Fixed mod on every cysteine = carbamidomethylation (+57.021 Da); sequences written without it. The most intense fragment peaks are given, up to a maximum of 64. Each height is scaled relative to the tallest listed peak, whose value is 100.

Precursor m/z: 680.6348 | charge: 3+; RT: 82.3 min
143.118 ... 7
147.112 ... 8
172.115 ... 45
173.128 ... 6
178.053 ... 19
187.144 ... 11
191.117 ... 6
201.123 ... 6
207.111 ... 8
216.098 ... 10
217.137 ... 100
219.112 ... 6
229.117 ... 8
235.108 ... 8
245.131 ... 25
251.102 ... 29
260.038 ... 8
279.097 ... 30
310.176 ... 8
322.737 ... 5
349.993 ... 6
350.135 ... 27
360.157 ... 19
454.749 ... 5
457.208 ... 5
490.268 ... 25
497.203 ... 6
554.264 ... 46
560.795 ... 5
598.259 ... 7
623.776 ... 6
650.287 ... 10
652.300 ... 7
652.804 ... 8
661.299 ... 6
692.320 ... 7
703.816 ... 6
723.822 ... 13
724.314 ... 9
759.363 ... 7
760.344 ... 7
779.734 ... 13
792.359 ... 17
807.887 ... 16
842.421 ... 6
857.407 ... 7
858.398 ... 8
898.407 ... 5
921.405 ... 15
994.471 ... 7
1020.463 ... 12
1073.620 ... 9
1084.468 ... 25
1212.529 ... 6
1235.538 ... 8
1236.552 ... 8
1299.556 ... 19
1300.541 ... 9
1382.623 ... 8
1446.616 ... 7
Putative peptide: MLDYAFSQYETHPM(ox)YK, firm, 99%
Mods: oxidation on M14
Monoisotopic mass: 2038.8805 Da
Share of listed intensity explained: 62%
Backbone bonds with an ion: 12 of 15
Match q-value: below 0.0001
Protein: serine-type D-Ala-D-Ala carboxypeptidase (BATR1942_10020, A0ABM5LYH5)
Position in protein: 272-287
Measured neutral mass: 2038.883 Da
Order not shown by the fragments: M1-L2, Y4-A5, T11-H12
What each peak is:
143.118 ... 7 (?)
147.112 ... 8 (y1)
172.115 ... 45 (?)
173.128 ... 6 (?)
178.053 ... 19 (?)
187.144 ... 11 (?)
191.117 ... 6 (internal AF-CO)
201.123 ... 6 (internal LD-CO)
207.111 ... 8 (internal YA-CO)
216.098 ... 10 (internal SQ)
217.137 ... 100 (a2)
219.112 ... 6 (internal AF)
229.117 ... 8 (internal LD)
235.108 ... 8 (internal YA)
245.131 ... 25 (b2)
251.102 ... 29 (internal DY-CO)
260.038 ... 8 (?)
279.097 ... 30 (internal DY)
310.176 ... 8 (y2)
322.737 ... 5 (?)
349.993 ... 6 (?)
350.135 ... 27 (internal DYA)
360.157 ... 19 (b3)
454.749 ... 5 (?)
457.208 ... 5 (y3)
490.268 ... 25 (?)
497.203 ... 6 (internal DYAF)
554.264 ... 46 (y4)
560.795 ... 5 (?)
598.259 ... 7 (y9-NH3^2)
623.776 ... 6 (?)
650.287 ... 10 (y10^2)
652.300 ... 7 (?)
652.804 ... 8 (?)
661.299 ... 6 (?)
692.320 ... 7 (?)
703.816 ... 6 (?)
723.822 ... 13 (y11^2)
724.314 ... 9 (?)
759.363 ... 7 (?)
760.344 ... 7 (?)
779.734 ... 13 (?)
792.359 ... 17 (y6)
807.887 ... 16 (?)
842.421 ... 6 (?)
857.407 ... 7 (y7-CH4SO)
858.398 ... 8 (?)
898.407 ... 5 (?)
921.405 ... 15 (y7)
994.471 ... 7 (?)
1020.463 ... 12 (?)
1073.620 ... 9 (?)
1084.468 ... 25 (y8)
1212.529 ... 6 (y9)
1235.538 ... 8 (?)
1236.552 ... 8 (?)
1299.556 ... 19 (y10)
1300.541 ... 9 (?)
1382.623 ... 8 (y11-CH4SO)
1446.616 ... 7 (y11)

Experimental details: Organism: Bacillus atrophaeus ATCC 9372. The sample: strain: ATCC 9372; material: spores; extract: SDS-PAGE single band, trypsin digest. Cleavage enzyme: trypsin. The peptides were measured on Q Exactive HF.